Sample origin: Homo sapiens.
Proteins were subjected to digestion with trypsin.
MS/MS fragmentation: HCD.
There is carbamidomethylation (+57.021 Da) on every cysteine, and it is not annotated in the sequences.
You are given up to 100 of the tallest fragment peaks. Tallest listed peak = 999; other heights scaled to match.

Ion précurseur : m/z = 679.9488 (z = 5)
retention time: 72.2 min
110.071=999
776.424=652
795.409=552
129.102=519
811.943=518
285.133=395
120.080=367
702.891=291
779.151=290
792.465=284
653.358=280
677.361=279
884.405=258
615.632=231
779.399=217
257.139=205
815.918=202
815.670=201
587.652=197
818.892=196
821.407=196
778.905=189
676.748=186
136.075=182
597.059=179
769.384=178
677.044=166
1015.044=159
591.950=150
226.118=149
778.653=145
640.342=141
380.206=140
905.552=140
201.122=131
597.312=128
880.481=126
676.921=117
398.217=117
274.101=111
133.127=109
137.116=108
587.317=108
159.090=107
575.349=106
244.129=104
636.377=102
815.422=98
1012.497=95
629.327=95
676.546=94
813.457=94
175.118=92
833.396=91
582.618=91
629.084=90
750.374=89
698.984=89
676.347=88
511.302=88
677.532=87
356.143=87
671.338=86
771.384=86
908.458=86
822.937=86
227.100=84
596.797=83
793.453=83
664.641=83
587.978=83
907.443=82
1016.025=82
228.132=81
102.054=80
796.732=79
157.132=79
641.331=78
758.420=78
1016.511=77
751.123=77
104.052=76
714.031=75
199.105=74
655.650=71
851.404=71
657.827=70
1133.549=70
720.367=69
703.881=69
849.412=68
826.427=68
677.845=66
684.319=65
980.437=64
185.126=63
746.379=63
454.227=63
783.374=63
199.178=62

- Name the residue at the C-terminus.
  It is arginine (R).

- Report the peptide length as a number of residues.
  Residue count: 30.

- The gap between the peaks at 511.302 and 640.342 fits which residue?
  The gap amounts to 129.040; the matching residue is glutamate (E) at residue mass 129.043.

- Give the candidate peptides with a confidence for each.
  HFLLEEDKPEEPTAHAFVSTLTRGDLSSIR
Assignment confidence: 0.99

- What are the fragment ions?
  {"imm(E)": 102.054, "imm(H)": 110.071, "imm(F)": 120.080, "y1": 175.118, "internal PT": 199.105, "internal LS": 201.122, "internal PE": 227.100, "internal DK": 244.129, "a2": 257.139, "b2": 285.133, "internal PEE": 356.143, "b3-H2O": 380.206, "b3": 398.217, "b4": 511.302, "y5": 575.349, "y16(3+)": 587.317, "y16(3+)+i": 587.652, "b15(3+)": 591.950, "b16(3+)": 615.632, "b5": 640.342, "y12(2+)": 653.358, "parent-H2O(5+)": 676.347, "parent-NH3(5+)": 676.546, "parent-NH3(5+)+i": 676.748, "b11(2+)": 684.319, "y13(2+)": 702.891, "b6": 769.384, "y14(2+)": 776.424, "b13(2+)": 783.374, "y22(3+)": 795.409, "y15(2+)": 811.943, "b14(2+)": 818.892, "b7": 884.405, "b8": 1012.497, "y19(2+)": 1015.044}

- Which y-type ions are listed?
  y1, y5, y12, y13, y14, y15, y16, y19 and y22.